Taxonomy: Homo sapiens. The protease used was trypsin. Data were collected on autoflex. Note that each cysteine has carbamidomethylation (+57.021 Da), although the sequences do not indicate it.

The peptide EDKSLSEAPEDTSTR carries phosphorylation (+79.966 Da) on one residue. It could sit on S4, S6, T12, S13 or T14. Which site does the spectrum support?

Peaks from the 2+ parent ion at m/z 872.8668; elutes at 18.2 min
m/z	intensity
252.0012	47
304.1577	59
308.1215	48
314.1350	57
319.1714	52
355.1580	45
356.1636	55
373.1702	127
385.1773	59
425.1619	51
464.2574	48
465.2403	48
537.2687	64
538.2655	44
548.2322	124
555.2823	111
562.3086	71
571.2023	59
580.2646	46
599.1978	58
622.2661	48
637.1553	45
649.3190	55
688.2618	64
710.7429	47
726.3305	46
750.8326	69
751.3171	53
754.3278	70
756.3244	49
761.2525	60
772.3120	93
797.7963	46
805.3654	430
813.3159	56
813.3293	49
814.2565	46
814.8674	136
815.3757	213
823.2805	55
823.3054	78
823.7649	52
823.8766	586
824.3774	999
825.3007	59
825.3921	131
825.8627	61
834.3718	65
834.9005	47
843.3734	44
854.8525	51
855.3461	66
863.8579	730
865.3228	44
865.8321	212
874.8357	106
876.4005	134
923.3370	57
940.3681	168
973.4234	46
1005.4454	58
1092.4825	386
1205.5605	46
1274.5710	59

It sits on S4: EDKS[Phospho]LSEAPEDTSTR. The evidence from y10 at 1092.4825 and y11 at 1205.5605 fits S4 and not S6. The fragment evidence, y7 at 805.3654, b8 at 940.3681 and y10 at 1092.4825, agrees with S4 but not with T12. The evidence from y7 at 805.3654, b8 at 940.3681 and y10 at 1092.4825 fits S4 and not S13.

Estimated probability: 0.99
Assignments: 355.1580 [b3-H2O] | 373.1702 [b3] | 555.2823 [b5-H3PO4] | 750.8326 [y13++] | 805.3654 [y7] | 823.8766 [precursor-H3PO4++] | 824.3774 [precursor-H3PO4++ iso1] | 863.8579 [precursor-H2O++] | 876.4005 [y8] | 923.3370 [b8-NH3] | 940.3681 [b8] | 1005.4454 [y9] | 1092.4825 [y10] | 1205.5605 [y11] | 1274.5710 [y12-H3PO4]